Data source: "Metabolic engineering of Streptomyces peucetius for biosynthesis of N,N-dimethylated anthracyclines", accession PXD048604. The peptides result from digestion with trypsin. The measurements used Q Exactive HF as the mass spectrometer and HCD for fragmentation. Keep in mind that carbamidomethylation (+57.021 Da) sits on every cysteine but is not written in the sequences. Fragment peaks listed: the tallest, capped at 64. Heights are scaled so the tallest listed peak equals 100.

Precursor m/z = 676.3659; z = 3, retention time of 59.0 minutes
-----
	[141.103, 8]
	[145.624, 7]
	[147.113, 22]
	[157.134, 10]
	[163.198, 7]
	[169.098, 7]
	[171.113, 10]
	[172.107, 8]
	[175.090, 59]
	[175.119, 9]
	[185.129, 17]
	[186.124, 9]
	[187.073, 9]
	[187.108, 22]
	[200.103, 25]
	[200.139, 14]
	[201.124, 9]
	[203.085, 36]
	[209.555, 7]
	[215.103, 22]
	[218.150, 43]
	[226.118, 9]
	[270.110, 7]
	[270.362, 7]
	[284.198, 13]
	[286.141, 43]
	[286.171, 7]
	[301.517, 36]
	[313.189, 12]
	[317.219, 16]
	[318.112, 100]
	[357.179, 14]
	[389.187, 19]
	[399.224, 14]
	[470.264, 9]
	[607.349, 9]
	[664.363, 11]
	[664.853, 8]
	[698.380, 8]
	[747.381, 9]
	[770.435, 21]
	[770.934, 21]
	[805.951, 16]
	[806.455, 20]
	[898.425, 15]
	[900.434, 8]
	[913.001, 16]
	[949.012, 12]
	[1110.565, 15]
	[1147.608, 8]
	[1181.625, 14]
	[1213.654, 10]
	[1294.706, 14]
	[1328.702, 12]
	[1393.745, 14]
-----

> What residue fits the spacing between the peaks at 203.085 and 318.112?
The observed gap, 115.027, agrees with the residue mass of aspartate (D), 115.027.

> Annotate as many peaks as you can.
- 147.11: y1 +K
- 218.15: y2 +A
- 317.22: y3 +V
- 1213.65: y11
- 607.35: y11++
- 664.36: y12++ +N
- 770.44: y14++ +LV
- 805.95: y15++ +A
- 913.00: y17++ +DV
- 203.09: b2 +MA
- 318.11: b3 +D
- 200.14: y2-H2O
- 201.12: y2-NH3
- 175.09: a2
- 284.20: int VAL
- 286.14: int ADV
- 357.18: int ADVA
- 399.22: int DVAL
- 770.93: y14++ M+1
- 806.46: y15++ M+1

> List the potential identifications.
MADVALVNPIRDGMNLVAK (very strong)

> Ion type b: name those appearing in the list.
b2 and b3.

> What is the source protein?
Trehalose-6-phosphate synthase (OGH68_16450, A0ABY6I7E3), residues 382 to 400.

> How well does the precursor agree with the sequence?
Calc. m/z 676.3641, error +2.7 ppm.

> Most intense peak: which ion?
m/z 318.112: b3, the first 3 residues (MAD), charge 1+.